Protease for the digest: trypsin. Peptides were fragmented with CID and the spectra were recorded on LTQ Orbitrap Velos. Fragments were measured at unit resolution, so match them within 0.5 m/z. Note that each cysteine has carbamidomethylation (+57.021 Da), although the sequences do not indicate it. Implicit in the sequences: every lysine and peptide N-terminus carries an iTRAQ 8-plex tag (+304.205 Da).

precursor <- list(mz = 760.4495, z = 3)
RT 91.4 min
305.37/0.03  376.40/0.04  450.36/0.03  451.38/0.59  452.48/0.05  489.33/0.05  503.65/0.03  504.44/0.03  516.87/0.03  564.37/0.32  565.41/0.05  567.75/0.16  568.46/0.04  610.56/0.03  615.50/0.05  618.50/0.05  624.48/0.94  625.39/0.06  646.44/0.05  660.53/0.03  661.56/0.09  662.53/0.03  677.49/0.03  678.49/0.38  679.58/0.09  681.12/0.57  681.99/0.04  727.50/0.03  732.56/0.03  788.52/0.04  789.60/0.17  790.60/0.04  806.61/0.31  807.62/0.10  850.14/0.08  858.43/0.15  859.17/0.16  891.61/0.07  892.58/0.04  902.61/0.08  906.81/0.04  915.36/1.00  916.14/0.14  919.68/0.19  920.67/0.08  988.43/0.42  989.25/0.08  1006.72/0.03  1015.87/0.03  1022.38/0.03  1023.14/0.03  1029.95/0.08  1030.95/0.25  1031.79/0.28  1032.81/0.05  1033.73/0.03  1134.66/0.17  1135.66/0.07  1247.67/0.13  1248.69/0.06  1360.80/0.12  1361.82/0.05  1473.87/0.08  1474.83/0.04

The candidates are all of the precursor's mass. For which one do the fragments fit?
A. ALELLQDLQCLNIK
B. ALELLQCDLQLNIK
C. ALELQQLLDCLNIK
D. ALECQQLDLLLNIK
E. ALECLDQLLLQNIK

It's E: ALECLDQLLLQNIK.

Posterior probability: 90%
What each peak is:
y1+: 451.38
y2+: 564.37
y3+: 678.49
y4+: 806.61
y5+: 919.68
y6++: 516.87
b1+: 376.40
b2+: 489.33
b3+: 618.50
b5+: 891.61
b7+: 1134.66
b7++: 567.75
b8+: 1247.67
b8++: 624.48
b9+: 1360.80
b9++: 681.12
b10+: 1473.87
b12++: 858.43
b13++: 915.36
y3-H2O+: 660.53
y3-NH3+: 661.56
y4-H2O+: 788.52
y4-NH3+: 789.60
y5-NH3+: 902.61
b8-H2O++: 615.50
y1+ M+1: 452.48
y2+ M+1: 565.41
y3-NH3+ M+1: 662.53
y3+ M+1: 679.58
y4-NH3+ M+1: 790.60
y4+ M+1: 807.62
b5+ M+1: 892.58
y5+ M+1: 920.67
b7+ M+1: 1135.66
b8+ M+1: 1248.69
b9+ M+1: 1361.82
b10+ M+1: 1474.83